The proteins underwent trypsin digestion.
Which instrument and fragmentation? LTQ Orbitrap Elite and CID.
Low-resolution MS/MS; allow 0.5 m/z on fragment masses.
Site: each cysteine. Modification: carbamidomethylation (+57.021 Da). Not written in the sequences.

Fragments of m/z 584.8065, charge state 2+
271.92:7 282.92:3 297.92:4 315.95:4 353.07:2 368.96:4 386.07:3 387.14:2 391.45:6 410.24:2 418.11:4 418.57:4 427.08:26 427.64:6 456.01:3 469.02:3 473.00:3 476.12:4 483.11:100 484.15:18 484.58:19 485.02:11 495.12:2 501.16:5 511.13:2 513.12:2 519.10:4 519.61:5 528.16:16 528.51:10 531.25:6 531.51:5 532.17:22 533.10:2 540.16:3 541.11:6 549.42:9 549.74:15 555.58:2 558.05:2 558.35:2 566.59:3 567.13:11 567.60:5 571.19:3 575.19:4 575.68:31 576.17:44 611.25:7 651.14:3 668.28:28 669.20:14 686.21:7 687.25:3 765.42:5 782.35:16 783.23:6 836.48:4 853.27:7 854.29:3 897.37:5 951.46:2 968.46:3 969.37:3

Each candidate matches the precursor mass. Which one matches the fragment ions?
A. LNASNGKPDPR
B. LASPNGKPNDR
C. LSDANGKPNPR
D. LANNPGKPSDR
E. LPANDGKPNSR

Best fit: C
Number of matched b and y ions: 10 for A, 10 for B, 18 for C, 2 for D and 4 for E.

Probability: 99%
Peak identities: b3-H2O = 297.92, b3 = 315.95, y3 = 386.07, y8^2 = 427.08, y4 = 483.11, y4 isotope = 484.15, y9^2 = 484.58, b5 = 501.16, y10^2 = 528.16, b6-H2O = 540.16, b6-NH3 = 541.11, b6 = 558.05, prec-H2O^2 = 575.68, y5 = 611.25, y6 = 668.28, b7 = 686.21, b7 isotope = 687.25, y7 = 782.35, y8 = 853.27, y8 isotope = 854.29, b9 = 897.37